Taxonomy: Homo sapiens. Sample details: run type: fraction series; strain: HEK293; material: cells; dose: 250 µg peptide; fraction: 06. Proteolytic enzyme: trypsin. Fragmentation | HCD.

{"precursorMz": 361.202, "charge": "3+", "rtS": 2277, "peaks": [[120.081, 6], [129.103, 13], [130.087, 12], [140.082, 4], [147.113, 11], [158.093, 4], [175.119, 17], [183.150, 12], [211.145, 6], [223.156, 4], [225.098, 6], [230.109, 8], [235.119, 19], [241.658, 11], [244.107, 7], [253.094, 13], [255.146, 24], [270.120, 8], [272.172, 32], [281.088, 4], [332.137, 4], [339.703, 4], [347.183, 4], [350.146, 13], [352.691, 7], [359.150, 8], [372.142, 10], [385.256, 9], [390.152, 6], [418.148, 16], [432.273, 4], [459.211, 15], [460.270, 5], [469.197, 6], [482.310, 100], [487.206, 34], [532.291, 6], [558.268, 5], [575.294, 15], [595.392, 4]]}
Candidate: PHDHIPLPR, 99%
Molecular formula: C49H76N16O12
Matched intensity: 69%
From protein: Beta-arrestin-2 (ARRB2, P32121)
Position in protein: 349-357
Species: Homo sapiens
Fragment ions: 175.119 is y1; 272.172 is y2; 385.256 is y3; 482.310 is y4; 241.658 is y4++; 595.392 is y5; 235.119 is b2; 350.146 is b3; 487.206 is b4; 244.107 is b4++; 158.093 is y1-NH3; 255.146 is y2-NH3; 332.137 is b3-H2O; 469.197 is b4-H2O; 459.211 is a4; 183.150 is internal-IP-CO; 211.145 is internal-IP; 225.098 is internal-HD-CO; 253.094 is internal-HD; 390.152 is internal-HDH